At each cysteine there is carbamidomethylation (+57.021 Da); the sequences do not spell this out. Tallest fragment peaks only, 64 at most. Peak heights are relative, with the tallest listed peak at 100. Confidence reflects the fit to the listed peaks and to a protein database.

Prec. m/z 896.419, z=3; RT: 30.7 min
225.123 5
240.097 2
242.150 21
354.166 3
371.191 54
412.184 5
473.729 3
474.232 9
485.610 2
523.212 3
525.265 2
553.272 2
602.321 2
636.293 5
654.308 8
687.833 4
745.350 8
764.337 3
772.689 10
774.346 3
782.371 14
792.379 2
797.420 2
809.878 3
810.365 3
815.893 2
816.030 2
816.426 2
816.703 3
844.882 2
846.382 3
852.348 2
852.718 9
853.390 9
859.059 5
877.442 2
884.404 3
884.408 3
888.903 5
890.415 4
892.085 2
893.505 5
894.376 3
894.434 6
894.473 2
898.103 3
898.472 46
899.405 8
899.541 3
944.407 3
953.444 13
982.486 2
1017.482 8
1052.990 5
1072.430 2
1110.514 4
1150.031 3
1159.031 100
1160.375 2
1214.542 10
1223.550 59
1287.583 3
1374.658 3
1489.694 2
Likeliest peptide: IQEPDAQISSEN(+0.98)GNVASENTKPSDR [98%]
Observed mass: 2686.235 Da; Order taken from the database: I8-S9, G13-S17, E18-T20, P22-R25
Peak labels: b2-NH3 225.12 | b2 242.15 | b3-NH3 354.17 | b3 371.19 | internal-PDAQ 412.18 | y8²⁺ 473.73 | y4 474.23 | internal-PDAQI 525.27 | y5 602.32 | b6-H2O 636.29 | b6 654.31 | y13²⁺ 687.83 | y14²⁺ 745.35 | b7 782.37 | y15²⁺ 809.88 | y16-NH3²⁺ 844.88 | y16²⁺ 853.39 | b8-H2O 877.44 | precursor-H2O³⁺ 890.42 | y18²⁺ 953.44 | b9 982.49 | y19²⁺ 1017.48 | y20²⁺ 1052.99 | y21²⁺ 1110.51 | y22-H2O²⁺ 1150.03 | y22²⁺ 1159.03 | y23-H2O²⁺ 1214.54 | y23²⁺ 1223.55 | y24²⁺ 1287.58 | y13 1374.66 | y14 1489.69

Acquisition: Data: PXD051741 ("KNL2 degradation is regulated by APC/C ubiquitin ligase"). Material from Arabidopsis thaliana was analysed. Proteins were digested with trypsin. Data acquired on maXis.